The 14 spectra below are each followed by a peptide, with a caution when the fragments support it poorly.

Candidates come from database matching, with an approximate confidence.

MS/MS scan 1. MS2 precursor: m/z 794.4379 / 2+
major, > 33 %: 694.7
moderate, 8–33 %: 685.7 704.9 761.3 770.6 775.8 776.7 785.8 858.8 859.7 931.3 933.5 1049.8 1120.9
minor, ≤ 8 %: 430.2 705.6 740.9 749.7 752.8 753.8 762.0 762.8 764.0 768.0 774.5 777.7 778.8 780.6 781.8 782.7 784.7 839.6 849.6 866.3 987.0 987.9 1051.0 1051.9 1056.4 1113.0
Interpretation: EAPGLATVM(ox)LLESLK [0.90]
Mods: oxidation on M9; Formula: C70H122N16O23S; Order not fixed by the main ion series: E1-A2, P3-L5, T7-V8, M9-K15
Identified fragments: y13-H2O²⁺ or y6-NH3 (685.7), y13²⁺ (694.7), parent-H2O²⁺ (785.8), y7 (849.6), y9 (1049.8), y10 (1120.9)

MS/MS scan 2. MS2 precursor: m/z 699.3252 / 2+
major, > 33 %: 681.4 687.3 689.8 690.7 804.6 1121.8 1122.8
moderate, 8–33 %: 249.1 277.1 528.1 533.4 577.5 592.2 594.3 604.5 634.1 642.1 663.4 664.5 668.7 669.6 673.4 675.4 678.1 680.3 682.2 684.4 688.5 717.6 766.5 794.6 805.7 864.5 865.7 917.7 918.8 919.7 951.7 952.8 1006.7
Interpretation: FEDSDSLASDIAK [0.99]
Mods: none; Formula: C59H92N14O25; Order not fixed by the main ion series: F1-E2, S9-K13
Identified fragments: y5 (533.4), b5 (594.3), y6 (604.5), b6-H2O (663.4), b6 (681.4), b6 M+1 (682.2), parent-H2O²⁺ (689.8), y7 (717.6), a7 (766.5), b7 (794.6), y8 (804.6), y8 M+1 (805.7), b8 (865.7), y9 (919.7), y10 (1006.7), y11 (1121.8), y11 M+1 (1122.8)

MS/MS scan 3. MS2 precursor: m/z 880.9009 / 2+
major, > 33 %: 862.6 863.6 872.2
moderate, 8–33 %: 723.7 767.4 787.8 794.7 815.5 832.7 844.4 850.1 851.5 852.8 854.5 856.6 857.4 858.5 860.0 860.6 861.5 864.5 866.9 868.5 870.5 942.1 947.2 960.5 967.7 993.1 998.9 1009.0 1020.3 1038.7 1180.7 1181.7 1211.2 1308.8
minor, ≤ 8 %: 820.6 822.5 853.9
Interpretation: EVSHQNVDETTAESSK [0.90]
Mods: none; Formula: C70H113N21O32; Order not fixed by the main ion series: E1-H4, N6-V7, T10-K16
Identified fragments: y7 or y13²⁺ (723.7), b7 (794.7), y8 (852.8), y8 M+1 (853.9), parent-H2O²⁺ (872.2), y9 (967.7), b9 (1038.7), y11 (1180.7), y11 M+1 (1181.7), y12 (1308.8)

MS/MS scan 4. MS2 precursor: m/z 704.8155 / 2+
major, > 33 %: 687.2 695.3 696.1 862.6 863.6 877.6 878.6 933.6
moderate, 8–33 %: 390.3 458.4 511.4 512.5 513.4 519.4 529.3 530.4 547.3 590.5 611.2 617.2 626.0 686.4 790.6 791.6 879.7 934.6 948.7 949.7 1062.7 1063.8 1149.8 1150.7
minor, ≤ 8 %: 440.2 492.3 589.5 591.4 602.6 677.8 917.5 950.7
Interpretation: SATSEAPSWDETK [0.99]
Mods: none; Formula: C59H89N15O25; Order not fixed by the main ion series: S1-A2, P7-W9, D10-K13
Identified fragments: b5-H2O (458.4), y4 (492.3), a6 (519.4), b6-H2O (529.3), b6 (547.3), y11²⁺ (626.0), parent-H2O²⁺ (696.1), y7 (862.6), y7 M+1 (863.6), b9 (917.5), y8 (933.6), y8 M+1 (934.6), y9 (1062.7), y9 M+1 (1063.8), y10 (1149.8), y10 M+1 (1150.7)

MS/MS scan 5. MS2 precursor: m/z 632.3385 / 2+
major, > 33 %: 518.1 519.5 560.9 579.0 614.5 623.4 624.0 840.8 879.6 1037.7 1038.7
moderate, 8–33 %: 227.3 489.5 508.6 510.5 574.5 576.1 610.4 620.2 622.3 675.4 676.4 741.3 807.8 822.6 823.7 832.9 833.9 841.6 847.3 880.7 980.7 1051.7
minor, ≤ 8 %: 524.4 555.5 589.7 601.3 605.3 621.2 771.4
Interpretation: ILGTGFDASLGGR [0.99]
Mods: none; Formula: C55H90N16O18; Order not fixed by the main ion series: D7-A8, S9-R13
Identified fragments: b2 (227.3), y5 (489.5), y11-H2O²⁺ (510.5), y11²⁺ (519.5), y12²⁺ (576.1), b6 (589.7), parent-H2O²⁺ (623.4), y7 (675.4), y7 M+1 (676.4), y8 (822.6), y8 M+1 (823.7), y9 (879.6), y9 M+1 (880.7), y10 (980.7), y11 (1037.7), y11 M+1 (1038.7)

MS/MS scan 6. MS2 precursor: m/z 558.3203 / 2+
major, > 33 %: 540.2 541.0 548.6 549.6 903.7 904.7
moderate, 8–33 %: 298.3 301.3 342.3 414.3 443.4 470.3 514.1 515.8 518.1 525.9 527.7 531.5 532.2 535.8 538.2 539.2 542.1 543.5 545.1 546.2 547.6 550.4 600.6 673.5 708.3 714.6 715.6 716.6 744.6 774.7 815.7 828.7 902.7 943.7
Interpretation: LVETINTTPK [0.85] or anything else [0.15]
Mods: none; Formula: C49H86N12O17; Order not fixed by the main ion series: L1-V2, I5-K10
Identified fragments: b3 (342.3), b4 (443.4), parent-H2O²⁺ (549.6), y6 (673.5), y7 (774.7), y8 (903.7), y8 M+1 (904.7)

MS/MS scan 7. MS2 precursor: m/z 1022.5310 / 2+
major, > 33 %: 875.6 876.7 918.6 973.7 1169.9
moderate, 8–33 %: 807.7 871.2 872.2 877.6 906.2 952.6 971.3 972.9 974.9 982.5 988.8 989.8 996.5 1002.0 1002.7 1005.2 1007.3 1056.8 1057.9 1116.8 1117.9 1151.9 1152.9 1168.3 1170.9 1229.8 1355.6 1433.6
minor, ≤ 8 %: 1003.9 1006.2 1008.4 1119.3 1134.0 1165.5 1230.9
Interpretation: ETLSLAAELQLPGSSTAAER [0.90]
Mods: none; Formula: C86H146N24O33; Order not fixed by the main ion series: E1-S4, L5-E8, P12-R20
Identified fragments: y16²⁺ (807.7), y9 (875.6), y9 M+1 (876.7), y10 (988.8), y10 M+1 (989.8), b10 (1056.8), b10 M+1 (1057.9), y11 (1116.8), y11 M+1 (1117.9), b11-H2O (1151.9), b11 (1169.9), b11 M+1 (1170.9), y12 (1229.8), y12 M+1 (1230.9)

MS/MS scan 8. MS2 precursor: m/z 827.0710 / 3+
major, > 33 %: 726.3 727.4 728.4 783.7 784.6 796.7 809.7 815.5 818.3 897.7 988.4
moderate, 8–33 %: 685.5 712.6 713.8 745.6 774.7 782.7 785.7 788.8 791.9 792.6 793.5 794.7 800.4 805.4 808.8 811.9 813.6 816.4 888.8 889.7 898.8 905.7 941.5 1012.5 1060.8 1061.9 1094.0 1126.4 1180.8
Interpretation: LDGDKPYVTDNSNYIVDLYFK [0.90]
Mods: none; Formula: C114H167N25O37; Order not fixed by the main ion series: L1-D2, G3-V8, T9-N13, D17-Y19, F20-K21
Identified fragments: y5 (685.5), y6 (784.6), y6 M+1 (785.7), b14²⁺ (791.9), y13²⁺ (796.7), b8 (888.8), b8 M+1 (889.7), y7 (897.7), y7 M+1 (898.8), y8 (1060.8), y8 M+1 (1061.9), b19²⁺ (1094.0), y19²⁺ (1126.4)

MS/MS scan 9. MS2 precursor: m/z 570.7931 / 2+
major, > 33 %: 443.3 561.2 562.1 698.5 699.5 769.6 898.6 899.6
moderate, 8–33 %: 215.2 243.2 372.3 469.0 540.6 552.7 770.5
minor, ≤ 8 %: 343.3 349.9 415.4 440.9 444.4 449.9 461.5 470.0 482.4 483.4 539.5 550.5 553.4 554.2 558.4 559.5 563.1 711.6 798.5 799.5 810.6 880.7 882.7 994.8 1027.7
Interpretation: LEEAPEEPVK [0.99]
Mods: none; Formula: C50H81N11O19; Order not fixed by the main ion series: P5-E7, P8-K10
Identified fragments: a2 (215.2), b2 (243.2), y3 (343.3), y6²⁺ (349.9), b3 (372.3), a4 (415.4), y8-H2O²⁺ (440.9), b4 (443.3), b4 M+1 (444.4), y8²⁺ (449.9), y6 (698.5), y6 M+1 (699.5), y7 (769.6), y7 M+1 (770.5), b7 (798.5), b7 M+1 (799.5), y8-H2O (880.7), y8 (898.6), y8 M+1 (899.6), y9 (1027.7)

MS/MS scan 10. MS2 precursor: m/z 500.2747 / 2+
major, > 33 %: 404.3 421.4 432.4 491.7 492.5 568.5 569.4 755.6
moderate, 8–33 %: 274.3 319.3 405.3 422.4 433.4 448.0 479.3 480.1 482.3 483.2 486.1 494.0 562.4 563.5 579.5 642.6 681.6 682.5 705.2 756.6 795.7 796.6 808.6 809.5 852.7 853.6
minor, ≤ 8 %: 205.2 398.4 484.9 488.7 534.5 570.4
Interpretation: FGNLFFVR [0.99]
Mods: none; Formula: C50H70N12O10; Order not fixed by the main ion series: V7-R8
Identified fragments: b2 (205.2), y2 (274.3), b3 (319.3), y6²⁺ (398.4), y3-NH3 or a4 (404.3), y3 (421.4), y3 M+1 (422.4), b4 (432.4), b4 M+1 (433.4), parent-H2O²⁺ (491.7), b5-NH3 (562.4), y4 (568.5), b5 (579.5), y5 (681.6), y5 M+1 (682.5), y6 (795.7), b7-NH3 (808.6), b7-NH3 M+1 (809.5), y7 (852.7)

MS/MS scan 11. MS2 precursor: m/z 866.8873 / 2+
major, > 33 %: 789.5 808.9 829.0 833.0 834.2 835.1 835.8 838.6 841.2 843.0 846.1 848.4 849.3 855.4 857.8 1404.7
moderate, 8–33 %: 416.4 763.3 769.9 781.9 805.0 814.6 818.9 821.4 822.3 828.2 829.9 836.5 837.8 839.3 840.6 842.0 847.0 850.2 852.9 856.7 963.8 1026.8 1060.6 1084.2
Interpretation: ASDGLDDAESQEVSPGR [0.60] or anything else [0.40]
Identified fragments: y4 (416.4), parent-H2O²⁺ (857.8), b14 (1404.7)

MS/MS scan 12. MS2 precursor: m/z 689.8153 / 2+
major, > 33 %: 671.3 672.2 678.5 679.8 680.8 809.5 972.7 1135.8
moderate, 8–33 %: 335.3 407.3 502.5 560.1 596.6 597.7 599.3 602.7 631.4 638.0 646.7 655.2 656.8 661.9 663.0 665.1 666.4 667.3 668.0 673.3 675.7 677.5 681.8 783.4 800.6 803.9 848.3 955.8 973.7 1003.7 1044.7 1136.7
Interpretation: NEYYDM(ox)IVSTK [0.90]
Mods: oxidation on M6; Formula: C60H91N13O22S; Order not fixed by the main ion series: N1-E2, D5-V8, S9-K11
Identified fragments: y3 (335.3), b3 (407.3), b5-H2O (667.3), y6-NH3 (677.5), parent-H2O²⁺ (680.8), y7 (809.5), y8 (972.7), y8 M+1 (973.7), b8 (1044.7), y9 (1135.8), y9 M+1 (1136.7)

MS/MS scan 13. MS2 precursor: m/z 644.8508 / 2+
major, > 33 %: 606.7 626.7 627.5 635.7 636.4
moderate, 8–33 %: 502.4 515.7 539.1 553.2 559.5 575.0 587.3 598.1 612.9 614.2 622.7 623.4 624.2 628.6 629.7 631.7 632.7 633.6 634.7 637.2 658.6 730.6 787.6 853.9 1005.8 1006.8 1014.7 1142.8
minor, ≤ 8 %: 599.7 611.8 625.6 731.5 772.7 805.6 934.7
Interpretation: ALVAEM(ox)VGNLQK [0.99]
Mods: oxidation on M6; Formula: C55H97N15O18S; Order not fixed by the main ion series: A1-L2, N9-L10
Identified fragments: y4 (502.4), y10²⁺ (553.2), y5 (559.5), b6 (631.7), parent-H2O²⁺ (635.7), y6 (658.6), b7 (730.6), b8 (787.6), y7 (805.6), y8 (934.7), y9 (1005.8), y9 M+1 (1006.8), b10 (1014.7), b11 (1142.8)

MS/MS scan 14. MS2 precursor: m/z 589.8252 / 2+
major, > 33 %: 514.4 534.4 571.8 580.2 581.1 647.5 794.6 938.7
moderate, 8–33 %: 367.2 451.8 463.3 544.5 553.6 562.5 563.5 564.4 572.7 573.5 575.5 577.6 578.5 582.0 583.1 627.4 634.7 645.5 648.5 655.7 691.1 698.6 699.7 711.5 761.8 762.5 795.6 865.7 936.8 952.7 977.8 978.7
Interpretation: ELAAFLAQTSK [0.99]
Mods: none; Formula: C53H87N13O17; Order not fixed by the main ion series: E1-L2, Q8-K11
Identified fragments: y4 (463.3), b5-H2O (514.4), y5 (534.4), parent-H2O²⁺ (581.1), b6-H2O (627.4), b6 (645.5), y6 (647.5), y6 M+1 (648.5), b7-H2O (698.6), y7 (794.6), y7 M+1 (795.6), y8 (865.7), y9 (936.8)

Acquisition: The analysed material came from Selaginella moellendorffii. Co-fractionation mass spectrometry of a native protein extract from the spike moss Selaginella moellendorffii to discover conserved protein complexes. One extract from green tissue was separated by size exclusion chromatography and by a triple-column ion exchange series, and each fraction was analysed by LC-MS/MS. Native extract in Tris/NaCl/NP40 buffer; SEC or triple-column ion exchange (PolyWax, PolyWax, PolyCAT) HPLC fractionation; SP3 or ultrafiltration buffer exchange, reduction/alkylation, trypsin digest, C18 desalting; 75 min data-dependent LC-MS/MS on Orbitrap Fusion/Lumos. enzyme=trypsin. Run on Orbitrap Fusion Lumos. Expect fragment mass errors of up to 0.5 m/z.